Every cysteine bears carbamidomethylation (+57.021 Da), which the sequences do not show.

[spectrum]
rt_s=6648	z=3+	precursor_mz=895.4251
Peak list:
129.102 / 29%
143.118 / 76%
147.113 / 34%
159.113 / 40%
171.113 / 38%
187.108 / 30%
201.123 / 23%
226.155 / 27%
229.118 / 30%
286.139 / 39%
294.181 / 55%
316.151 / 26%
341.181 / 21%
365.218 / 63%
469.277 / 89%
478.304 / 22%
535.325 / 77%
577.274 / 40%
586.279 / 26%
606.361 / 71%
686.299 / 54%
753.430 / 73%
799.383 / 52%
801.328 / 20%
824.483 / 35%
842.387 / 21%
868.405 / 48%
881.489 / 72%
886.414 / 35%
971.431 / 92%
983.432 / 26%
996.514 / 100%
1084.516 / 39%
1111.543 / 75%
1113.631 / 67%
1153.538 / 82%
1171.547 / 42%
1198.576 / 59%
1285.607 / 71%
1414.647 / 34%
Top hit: GIDPKDESELSVESSDN[+0.9840]GAFAGLAFK (confidence 99%)
Elemental formula: C116H178N28O45
Calculated monoisotopic mass: 2683.2501 Da
Precursor mass error: +1.3 ppm
Protein match: Elongation factor G (fusA, A0AAI8MNR2)
Position in protein: 290-315
Organism: Helicobacter cinaedi
Precursor neutral mass: 2683.253 Da
Interpreted peaks:
| m/z | ion |
|---|---|
| 147.113 | y1 |
| 294.181 | y2 |
| 365.218 | y3 |
| 478.304 | y4 |
| 535.325 | y5 |
| 606.361 | y6 |
| 753.430 | y7 |
| 881.489 | y9 |
| 996.514 | y10 |
| 1111.543 | y11 |
| 1198.576 | y12 |
| 1285.607 | y13 |
| 1414.647 | y14 |
| 171.113 | b2 |
| 286.139 | b3 |
| 842.387 | b8 |
| 971.431 | b9 |
| 1084.516 | b10 |
| 1171.547 | b11 |
| 586.279 | b11^2 |
| 129.102 | y1-H2O |
| 1153.538 | b11-H2O |
| 577.274 | b11-H2O^2 |
| 143.118 | a2 |
| 159.113 | internal SV-CO |
| 187.108 | internal SV |
| 201.123 | internal LS |
| 226.155 | internal PK |
| 229.118 | internal ID |
| 316.151 | internal SVE |
| 341.181 | internal DPK |
| 686.299 | internal PKDESE |

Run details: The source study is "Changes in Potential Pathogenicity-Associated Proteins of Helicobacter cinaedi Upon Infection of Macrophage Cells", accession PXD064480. This sample is of Helicobacter cinaedi CCUG 18818 = ATCC BAA-847 origin. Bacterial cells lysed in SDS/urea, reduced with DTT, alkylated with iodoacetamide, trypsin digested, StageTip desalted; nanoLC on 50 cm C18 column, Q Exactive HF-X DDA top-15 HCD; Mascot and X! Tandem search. Conditions of this sample: strain: ATCC BAA-847. The protein sample was treated with trypsin for digestion.